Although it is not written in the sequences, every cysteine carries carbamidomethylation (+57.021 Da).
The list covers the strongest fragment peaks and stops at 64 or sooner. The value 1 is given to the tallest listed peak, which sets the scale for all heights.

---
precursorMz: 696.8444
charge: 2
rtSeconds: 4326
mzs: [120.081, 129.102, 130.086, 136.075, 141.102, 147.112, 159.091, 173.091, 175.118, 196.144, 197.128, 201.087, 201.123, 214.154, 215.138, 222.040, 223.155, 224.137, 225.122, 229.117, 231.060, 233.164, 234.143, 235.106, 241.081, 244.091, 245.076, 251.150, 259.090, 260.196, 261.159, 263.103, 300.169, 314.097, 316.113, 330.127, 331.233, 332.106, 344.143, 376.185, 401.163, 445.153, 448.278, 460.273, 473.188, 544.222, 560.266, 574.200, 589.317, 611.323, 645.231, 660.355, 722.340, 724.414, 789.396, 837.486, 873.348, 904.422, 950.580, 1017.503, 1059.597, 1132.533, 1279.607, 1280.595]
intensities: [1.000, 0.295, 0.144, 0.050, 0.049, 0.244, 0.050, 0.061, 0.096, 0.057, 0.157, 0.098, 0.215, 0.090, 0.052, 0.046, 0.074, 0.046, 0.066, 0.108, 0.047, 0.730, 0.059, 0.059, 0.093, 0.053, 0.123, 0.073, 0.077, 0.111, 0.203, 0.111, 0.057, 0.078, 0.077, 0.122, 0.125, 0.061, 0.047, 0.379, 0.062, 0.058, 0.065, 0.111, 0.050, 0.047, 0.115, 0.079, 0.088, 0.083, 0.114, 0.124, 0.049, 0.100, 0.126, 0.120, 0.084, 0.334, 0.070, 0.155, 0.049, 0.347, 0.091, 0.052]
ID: IFDIDEAEEAIK
Match confidence: very high
Alternatives: none close
Modified residues: none
Chemical formula: C62H97N13O23
Explained intensity: 72%
Cleavages seen: 11 of 11
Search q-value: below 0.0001
Source protein: Eukaryotic translation initiation factor 2 subunit 2 (Eif2s2, Q99L45)
Taxon: Mus musculus
Identified fragments:
- 120.081: imm(F)
- 233.164: a2+
- 376.185: b3+
- 1132.533: y10+
- 904.422: y8+
- 129.102: y1-H2O+
- 147.112: y1+
- 201.123: int DI-CO
- 261.159: b2+
- 1017.503: y9+
- 130.086: y1-NH3+
- 789.396: y7+
- 331.233: y3+
- 660.355: y6+
- 245.076: int DE
- 330.127: int EAE
- 263.103: int FD
- 260.196: y2+
- 460.273: y4+
- 229.117: int DI
- 201.087: int EA
- 241.081: int EE-H2O
- 1279.607: y11+
- 589.317: y5+
- 259.090: int EE
- 316.113: int DEA
- 401.163: int AEEA
- 173.091: int EA-CO
- 235.106: int FD-CO
- 445.153: int DEAE
- 473.188: int DIDE
- 344.143: int DID

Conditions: Taxon: Mus musculus. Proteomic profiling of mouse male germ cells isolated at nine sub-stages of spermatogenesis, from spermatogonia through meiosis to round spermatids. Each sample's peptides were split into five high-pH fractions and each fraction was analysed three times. Conditions of this sample: material: male germ cells; fraction: fraction 1. The peptides result from digestion with trypsin. Data were collected with HCD fragmentation on Q Exactive HF.